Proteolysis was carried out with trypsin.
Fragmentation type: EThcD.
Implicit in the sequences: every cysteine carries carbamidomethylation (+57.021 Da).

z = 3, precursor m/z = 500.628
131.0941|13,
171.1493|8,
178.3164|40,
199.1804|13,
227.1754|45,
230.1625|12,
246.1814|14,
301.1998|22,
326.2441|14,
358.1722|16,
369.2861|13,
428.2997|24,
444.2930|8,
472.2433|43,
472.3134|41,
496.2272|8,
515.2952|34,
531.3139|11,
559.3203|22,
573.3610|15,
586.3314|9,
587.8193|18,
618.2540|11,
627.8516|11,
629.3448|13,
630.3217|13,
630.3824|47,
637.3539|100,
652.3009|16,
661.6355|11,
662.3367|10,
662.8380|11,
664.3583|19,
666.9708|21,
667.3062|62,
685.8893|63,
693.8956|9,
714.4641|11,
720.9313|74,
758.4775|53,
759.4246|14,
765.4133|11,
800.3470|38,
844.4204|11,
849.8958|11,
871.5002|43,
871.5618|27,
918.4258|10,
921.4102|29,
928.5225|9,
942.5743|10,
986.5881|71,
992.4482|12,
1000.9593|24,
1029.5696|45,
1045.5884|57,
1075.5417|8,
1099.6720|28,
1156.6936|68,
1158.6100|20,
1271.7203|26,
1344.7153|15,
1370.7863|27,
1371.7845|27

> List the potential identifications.
LLVETGKLDLGDVK 0.99

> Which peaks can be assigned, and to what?
246.1814 y2 | 531.3139 y5 | 759.4246 y7 | 1045.5884 y10 | 587.8193 y11^2 | 637.3539 y12^2 | 693.8956 y13^2 | 131.0941 z1 | 230.1625 z2 | 515.2952 z5 | 630.3217 z6 | 871.5002 z8 | 928.5225 z9 | 1029.5696 z10 | 1158.6100 z11 | 629.3448 z12^2 | 227.1754 b2 | 326.2441 b3 | 627.8516 b12^2 | 472.3134 c4 | 573.3610 c5 | 630.3824 c6 | 758.4775 c7 | 871.5618 c8 | 986.5881 c9 | 1099.6720 c10 | 1156.6936 c11 | 1271.7203 c12 | 1370.7863 c13 | 199.1804 a2 | 1371.7845 c13 isotope